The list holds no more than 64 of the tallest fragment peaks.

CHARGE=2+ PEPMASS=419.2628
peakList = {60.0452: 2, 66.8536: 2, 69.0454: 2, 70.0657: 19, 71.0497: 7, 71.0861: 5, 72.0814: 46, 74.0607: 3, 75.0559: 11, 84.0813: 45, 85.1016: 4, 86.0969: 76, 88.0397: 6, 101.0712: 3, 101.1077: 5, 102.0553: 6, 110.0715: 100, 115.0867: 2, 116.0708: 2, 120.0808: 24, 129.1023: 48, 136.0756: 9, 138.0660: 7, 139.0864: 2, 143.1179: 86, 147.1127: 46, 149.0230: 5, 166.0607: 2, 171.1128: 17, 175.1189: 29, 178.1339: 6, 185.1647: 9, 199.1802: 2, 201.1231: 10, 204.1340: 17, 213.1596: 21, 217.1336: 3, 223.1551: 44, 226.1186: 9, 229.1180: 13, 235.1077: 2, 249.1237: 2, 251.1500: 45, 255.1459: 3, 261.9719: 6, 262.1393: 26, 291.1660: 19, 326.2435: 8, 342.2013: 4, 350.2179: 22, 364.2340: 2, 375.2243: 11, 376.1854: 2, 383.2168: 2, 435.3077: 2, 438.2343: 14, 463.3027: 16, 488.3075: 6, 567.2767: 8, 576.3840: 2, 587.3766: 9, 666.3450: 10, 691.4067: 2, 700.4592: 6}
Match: HLVLLDK (confidence 99%)
Modifications: none
Mass error: -1.1 ppm
Matched intensity: 64%
Cleavages seen: 6 of 6
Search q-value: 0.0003
Stretches of unproven order: none
Matched peaks:
y1 +K 147.1127
y2 +D 262.1393
y3 +L 375.2243
y4 +L 488.3075
y5 +V 587.3766
y6 +L 700.4592
b2 +HL 251.1500
b3 +V 350.2179
b4 +L 463.3027
b5 +L 576.3840
b6 +D 691.4067
y1-18 129.1023
a2 223.1551
a4 435.3077
internal LV-28 185.1647
internal LD-28 201.1231
internal LV 213.1596
internal LD 229.1180
internal LVL 326.2435
internal LLD 342.2013
immonium V 72.0814
immonium K-17 84.0813
immonium L/I 86.0969
immonium D 88.0397
immonium K 101.1077
immonium H 110.0715

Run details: Taxonomy: Canis lupus familiaris. Sample conditions: strain: adipose-derived mesenchymal stem cells; material: secretome (conditioned culture medium); health: healthy donor; medium: serum-free DMEM low glucose, 48 h; extract: TCA/deoxycholate protein precipitation, trypsin digest. Cleavage enzyme: trypsin. The instrument in this experiment was Q Exactive Plus.